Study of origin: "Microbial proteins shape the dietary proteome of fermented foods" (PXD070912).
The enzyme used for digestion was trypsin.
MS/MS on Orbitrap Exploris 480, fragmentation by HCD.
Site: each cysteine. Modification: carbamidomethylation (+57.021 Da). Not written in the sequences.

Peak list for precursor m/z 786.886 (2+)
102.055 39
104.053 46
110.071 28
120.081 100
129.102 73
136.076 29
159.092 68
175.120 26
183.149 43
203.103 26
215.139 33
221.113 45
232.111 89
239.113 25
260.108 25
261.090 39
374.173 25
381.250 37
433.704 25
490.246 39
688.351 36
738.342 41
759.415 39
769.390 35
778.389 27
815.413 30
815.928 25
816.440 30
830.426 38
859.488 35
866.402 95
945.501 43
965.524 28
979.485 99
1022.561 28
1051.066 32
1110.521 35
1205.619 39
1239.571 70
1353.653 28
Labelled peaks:
y2 +TT: 221.113
b2 +TH: 239.113
b7: 738.342
b9 +GA: 866.402
b9 2+: 433.704
b10 +I: 979.485
b10 2+: 490.246
b11 +M: 1110.521
b12 +E: 1239.571
y1-H2O: 102.055
y2-H2O: 203.103
int IME: 374.173
immonium M: 104.053
immonium H: 110.071
Match: THN[+0.9840]GDIVGAIMELTT (90%)
Modified residues: deamidation on N3
Monoisotopic mass: 1571.7501 Da
Bonds covered: 7 of 14